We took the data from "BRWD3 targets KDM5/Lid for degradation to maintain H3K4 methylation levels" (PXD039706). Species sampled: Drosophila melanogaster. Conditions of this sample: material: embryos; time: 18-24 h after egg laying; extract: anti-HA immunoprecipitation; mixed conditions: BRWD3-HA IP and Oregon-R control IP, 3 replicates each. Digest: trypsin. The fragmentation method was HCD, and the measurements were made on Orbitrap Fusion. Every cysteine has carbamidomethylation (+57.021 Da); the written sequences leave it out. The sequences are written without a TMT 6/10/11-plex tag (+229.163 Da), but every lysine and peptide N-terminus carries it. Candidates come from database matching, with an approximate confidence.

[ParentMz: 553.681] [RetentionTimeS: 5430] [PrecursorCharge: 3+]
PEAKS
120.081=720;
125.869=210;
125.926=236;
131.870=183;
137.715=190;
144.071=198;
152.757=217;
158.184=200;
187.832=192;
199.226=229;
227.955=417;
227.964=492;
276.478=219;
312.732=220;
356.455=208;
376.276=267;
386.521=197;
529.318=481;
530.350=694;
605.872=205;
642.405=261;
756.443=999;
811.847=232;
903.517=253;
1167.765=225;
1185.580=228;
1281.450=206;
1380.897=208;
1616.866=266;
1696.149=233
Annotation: 376.28 (y1) | 530.35 (y3) | 529.32 (b3) | 642.41 (b4) | 756.44 (b5) | 903.52 (b6) | 120.08 (imm(F))
Candidate: IADLNFLIGPK
Estimated probability: 99%
Elemental formula: C73[13C]8H133N15[15N]2O19; Matched intensity: 40%; Bond coverage: 6 of 10; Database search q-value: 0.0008; Taxon: Drosophila melanogaster; Measured neutral mass: 1658.021 Da; Residues the ladder does not order: I1-D3, G9-P10